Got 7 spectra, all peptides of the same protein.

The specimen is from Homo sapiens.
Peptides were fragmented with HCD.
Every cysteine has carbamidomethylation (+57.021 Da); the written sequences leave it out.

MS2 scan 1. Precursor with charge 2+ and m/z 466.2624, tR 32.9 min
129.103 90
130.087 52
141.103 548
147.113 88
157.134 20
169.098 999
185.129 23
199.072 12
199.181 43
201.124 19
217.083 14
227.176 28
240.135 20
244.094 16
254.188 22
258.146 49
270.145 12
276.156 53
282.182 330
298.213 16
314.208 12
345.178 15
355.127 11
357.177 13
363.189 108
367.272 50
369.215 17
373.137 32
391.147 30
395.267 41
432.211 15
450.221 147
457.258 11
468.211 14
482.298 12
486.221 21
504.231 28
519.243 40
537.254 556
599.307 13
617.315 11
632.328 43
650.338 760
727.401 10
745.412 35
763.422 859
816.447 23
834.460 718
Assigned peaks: b2+ at 169.10 | y7+ at 763.42 | y6+ at 650.34 | y8+ at 834.46 | y5+ at 537.25 | a2+ at 141.10 | b3+ at 282.18 | y4+ at 450.22 | y3+ at 363.19 | y1-H2O+ at 129.10 | y1+ at 147.11 | y2+ at 276.16 | y1-NH3+ at 130.09 | a4+ at 367.27 | y2-H2O+ at 258.15 | y6-H2O+ at 632.33 | int II-CO at 199.18 | b4+ at 395.27 | y5-H2O+ at 519.24 | y7-H2O+ at 745.41 | int SSSE at 391.15 | int II at 227.18 | y8-H2O+ at 816.45 | int AI at 185.13 | a3+ at 254.19 | int AI-CO at 157.13 | int IS at 201.12 | int AII at 298.21 | y4-H2O+ at 432.21 | y3-H2O+ at 345.18 | int SE at 217.08 | b5+ at 482.30 | int IIS at 314.21 | int SE-H2O at 199.07 | precursor-H2O++ at 457.26
Possible sequences:
1. PAIISSSEK (99%)

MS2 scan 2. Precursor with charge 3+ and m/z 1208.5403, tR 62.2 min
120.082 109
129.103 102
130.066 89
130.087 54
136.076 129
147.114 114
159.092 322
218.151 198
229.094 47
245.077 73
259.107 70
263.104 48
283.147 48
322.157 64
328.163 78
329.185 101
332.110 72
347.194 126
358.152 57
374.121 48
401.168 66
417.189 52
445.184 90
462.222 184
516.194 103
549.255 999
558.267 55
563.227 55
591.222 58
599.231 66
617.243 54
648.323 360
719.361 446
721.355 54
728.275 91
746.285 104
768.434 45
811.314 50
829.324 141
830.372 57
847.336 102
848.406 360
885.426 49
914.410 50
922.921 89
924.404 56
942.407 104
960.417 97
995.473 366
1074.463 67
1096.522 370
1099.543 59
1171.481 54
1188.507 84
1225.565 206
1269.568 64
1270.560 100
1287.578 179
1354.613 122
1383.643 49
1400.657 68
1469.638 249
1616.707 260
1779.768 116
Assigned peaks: y5+ at 549.26 | y7+ at 719.36 | y10+ at 1096.52 | y9+ at 995.47 | y6+ at 648.32 | y8+ at 848.41 | imm. W at 159.09 | y14+ at 1616.71 | y13+ at 1469.64 | y11+ at 1225.57 | y2+ at 218.15 | y4+ at 462.22 | b12+ at 1287.58 | b8-H2O+ at 829.32 | imm. Y at 136.08 | y3+ at 347.19 | y12+ at 1354.61 | y15+ at 1779.77 | y1+ at 147.11 | imm. F at 120.08 | b9-H2O+ at 942.41 | b7+ at 746.29 | b5+ at 516.19 | b8+ at 847.34 | y1-H2O+ at 129.10 | y3-H2O+ at 329.19 | b12-NH3+ at 1270.56 | b9+ at 960.42 | b7-H2O+ at 728.28 | int SGNW at 445.18 | b11+ at 1188.51 | int NNV at 328.16 | int DE at 245.08 | int DDT at 332.11 | int SGN at 259.11 | b13+ at 1400.66 | b10+ at 1074.46 | b6-H2O+ at 599.23 | b4+ at 401.17 | b12-H2O+ at 1269.57 | int GNW at 358.15 | b6+ at 617.24 | b11-NH3+ at 1171.48 | y1-NH3+ at 130.09 | b13-NH3+ at 1383.64 | int FD at 263.10 | int DEE at 374.12 | int NN at 229.09
Possible sequences:
1. LGDDDTETLNNVLSGNWYFDEETFEAVSDEAK (99%)

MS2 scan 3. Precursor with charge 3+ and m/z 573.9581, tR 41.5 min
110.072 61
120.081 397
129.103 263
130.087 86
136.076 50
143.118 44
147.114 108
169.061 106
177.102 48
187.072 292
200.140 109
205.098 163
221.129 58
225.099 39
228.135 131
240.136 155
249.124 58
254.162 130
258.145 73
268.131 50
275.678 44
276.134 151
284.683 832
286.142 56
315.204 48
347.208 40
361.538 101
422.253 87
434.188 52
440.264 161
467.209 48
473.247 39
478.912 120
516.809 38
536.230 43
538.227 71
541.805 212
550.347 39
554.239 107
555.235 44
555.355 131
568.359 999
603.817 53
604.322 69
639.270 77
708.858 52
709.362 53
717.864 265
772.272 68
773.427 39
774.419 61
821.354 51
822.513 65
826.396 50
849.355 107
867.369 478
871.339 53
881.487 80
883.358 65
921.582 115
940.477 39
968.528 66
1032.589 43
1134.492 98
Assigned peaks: y5+ at 568.36 | y5++ at 284.68 | b2+ at 187.07 | y13++ at 717.86 | y1-H2O+ at 129.10 | int PR at 254.16 | y13+++ at 478.91 | y2-H2O+ at 200.14 | y1+ at 147.11 | int PMTHS at 554.24 | b2-H2O+ at 169.06 | b11-H2O+ at 1134.49 | int PRPA at 422.25 | y1-NH3+ at 130.09 | y8+ at 881.49 | a3+ at 258.15 | y11++ isotope at 604.32 | y9+ at 968.53 | imm. H at 110.07 | b3+ at 286.14 | y13-H2O++ isotope at 709.36 | y11++ at 603.82 | y13-H2O++ at 708.86 | b3-H2O+ at 268.13 | int PMTH at 467.21 | y3+ at 315.20 | int HS at 225.10
Possible sequences:
1. EGVPMTHSPTDPRPAK (99%)

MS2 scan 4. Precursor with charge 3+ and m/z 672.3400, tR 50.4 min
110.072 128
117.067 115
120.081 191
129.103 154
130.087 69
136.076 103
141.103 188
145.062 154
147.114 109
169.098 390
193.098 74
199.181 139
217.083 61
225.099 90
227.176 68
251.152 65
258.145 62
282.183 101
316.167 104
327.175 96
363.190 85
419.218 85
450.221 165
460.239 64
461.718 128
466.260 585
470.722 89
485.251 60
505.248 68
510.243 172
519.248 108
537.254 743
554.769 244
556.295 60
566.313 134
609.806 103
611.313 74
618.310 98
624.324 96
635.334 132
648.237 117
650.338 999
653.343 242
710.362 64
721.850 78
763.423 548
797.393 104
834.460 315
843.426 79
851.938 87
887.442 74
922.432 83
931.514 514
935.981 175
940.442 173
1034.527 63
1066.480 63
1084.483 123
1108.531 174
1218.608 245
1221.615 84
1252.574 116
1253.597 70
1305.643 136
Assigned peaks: y6+ at 650.34 | y5+ at 537.25 | y9++ at 466.26 | y7+ at 763.42 | y9+ at 931.51 | int PA at 169.10 | y8+ at 834.46 | b6+ at 653.34 | imm. F at 120.08 | int PA-CO at 141.10 | y4+ at 450.22 | y1-H2O+ at 129.10 | int II-CO at 199.18 | int PAFLH at 566.31 | b6-H2O+ at 635.33 | imm. H at 110.07 | b10+ at 1084.48 | b12+ at 1252.57 | y1+ at 147.11 | y5-H2O+ at 519.25 | int PAF at 316.17 | int PAI at 282.18 | b6++ at 327.18 | int HS at 225.10 | y3+ at 363.19 | b8++ at 419.22 | y1-NH3+ at 130.09 | int II at 227.18 | int LH at 251.15 | b10-H2O+ at 1066.48 | y2-H2O+ at 258.15 | int SE at 217.08 | int FLHS at 485.25
Possible sequences:
1. SPAFLHSPSCPAIISSSEK (99%)

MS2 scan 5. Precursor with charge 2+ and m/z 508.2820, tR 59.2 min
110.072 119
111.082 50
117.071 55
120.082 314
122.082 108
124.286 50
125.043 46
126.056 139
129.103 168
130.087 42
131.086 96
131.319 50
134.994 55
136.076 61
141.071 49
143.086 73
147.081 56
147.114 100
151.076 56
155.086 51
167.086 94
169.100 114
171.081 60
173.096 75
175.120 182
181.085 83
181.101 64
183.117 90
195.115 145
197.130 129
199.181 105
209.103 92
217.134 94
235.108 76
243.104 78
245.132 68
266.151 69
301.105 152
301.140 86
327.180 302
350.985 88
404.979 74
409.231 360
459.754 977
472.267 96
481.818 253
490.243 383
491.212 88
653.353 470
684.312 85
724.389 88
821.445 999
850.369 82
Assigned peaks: y7+ at 821.45 | y8++ at 459.75 | y5+ at 653.35 | y3+ at 409.23 | imm. F at 120.08 | y5++ at 327.18 | y1+ at 175.12 | b2+ at 195.12 | imm. H at 110.07 | y6+ at 724.39 | int PPA at 266.15
Possible sequences:
1. PPPAPFPHR (99%)

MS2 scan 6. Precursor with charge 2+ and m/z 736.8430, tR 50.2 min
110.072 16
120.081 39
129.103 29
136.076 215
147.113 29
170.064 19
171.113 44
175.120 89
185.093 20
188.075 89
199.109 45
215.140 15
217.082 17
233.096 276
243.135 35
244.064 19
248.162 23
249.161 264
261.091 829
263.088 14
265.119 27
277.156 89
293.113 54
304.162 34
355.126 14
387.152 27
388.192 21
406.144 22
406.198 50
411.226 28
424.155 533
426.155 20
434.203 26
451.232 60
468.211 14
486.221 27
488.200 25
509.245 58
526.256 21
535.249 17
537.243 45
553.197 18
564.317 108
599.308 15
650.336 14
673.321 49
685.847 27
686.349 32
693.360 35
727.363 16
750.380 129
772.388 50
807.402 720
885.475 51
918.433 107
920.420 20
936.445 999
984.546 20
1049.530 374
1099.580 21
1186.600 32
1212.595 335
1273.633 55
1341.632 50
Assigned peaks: y8+ at 936.45 | b2+ at 261.09 | y7+ at 807.40 | b3+ at 424.16 | y9+ at 1049.53 | y10+ at 1212.60 | a2+ at 233.10 | int YI-CO at 249.16 | imm. Y at 136.08 | y6+ at 750.38 | y4+ at 564.32 | y8-H2O+ at 918.43 | y1+ at 175.12 | int YI at 277.16 | y3+ at 451.23 | a4+ at 509.25 | int EY at 293.11 | y11+ at 1341.63 | int EYI at 406.20 | b4+ at 537.24 | imm. F at 120.08 | y5+ at 693.36 | int IE at 243.14 | y2+ at 304.16 | int EY-CO at 265.12 | y3-NH3+ at 434.20 | b3-H2O+ at 406.14 | int IE-CO at 215.14
Possible sequences:
1. MEYIEGGELFER (99%)

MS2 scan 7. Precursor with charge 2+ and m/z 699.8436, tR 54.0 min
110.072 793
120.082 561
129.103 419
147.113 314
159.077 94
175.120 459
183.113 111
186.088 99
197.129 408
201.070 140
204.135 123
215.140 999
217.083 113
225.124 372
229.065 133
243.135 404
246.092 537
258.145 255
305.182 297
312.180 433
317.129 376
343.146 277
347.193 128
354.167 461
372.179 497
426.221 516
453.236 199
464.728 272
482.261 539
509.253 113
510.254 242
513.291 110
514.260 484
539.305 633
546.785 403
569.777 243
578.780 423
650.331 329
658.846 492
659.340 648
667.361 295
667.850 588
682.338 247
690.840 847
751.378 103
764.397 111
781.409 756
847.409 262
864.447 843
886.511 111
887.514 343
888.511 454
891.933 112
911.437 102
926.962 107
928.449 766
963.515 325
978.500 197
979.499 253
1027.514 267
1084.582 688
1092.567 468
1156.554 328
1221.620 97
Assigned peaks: a2+ at 215.14 | precursor-H2O++ at 690.84 | y7-CH4SO+ at 864.45 | imm. H at 110.07 | y7+ at 928.45 | y6+ at 781.41 | y4+ at 539.31 | precursor-CH4SO++ at 667.85 | y8-CH4SO++ at 482.26 | y3+ at 426.22 | b3+ at 372.18 | y8++ at 514.26 | b3-H2O+ at 354.17 | y1+ at 175.12 | y2+ at 312.18 | y9++ at 578.78 | b2+ at 243.14 | y9-CH4SO++ at 546.79 | b2-H2O+ at 225.12 | y5-NH3+ at 650.33 | y9+ at 1156.55 | y8-CH4SO+ at 963.52 | y5+ at 667.36 | y7++ at 464.73 | y8+ at 1027.51 | y9-H2O++ at 569.78 | b4-H2O+ at 453.24
Possible sequences:
1. EIEVM(+15.99)NQLNHR (90%)

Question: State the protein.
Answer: Myosin light chain kinase 2, skeletal/cardiac muscle (MYLK2, Q9H1R3).

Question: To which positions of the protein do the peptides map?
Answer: SPAFLHSPSCPAIISSSEK (143-161), PAIISSSEK (153-161), EGVPMTHSPTDPRPAK (177-192), PPPAPFPHR (262-270), EIEVMNQLNHR (330-340), MEYIEGGELFER (359-370), LGDDDTETLNNVLSGNWYFDEETFEAVSDEAK (483-514).

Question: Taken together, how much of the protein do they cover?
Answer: 17% of the protein: 99 of 596 residues.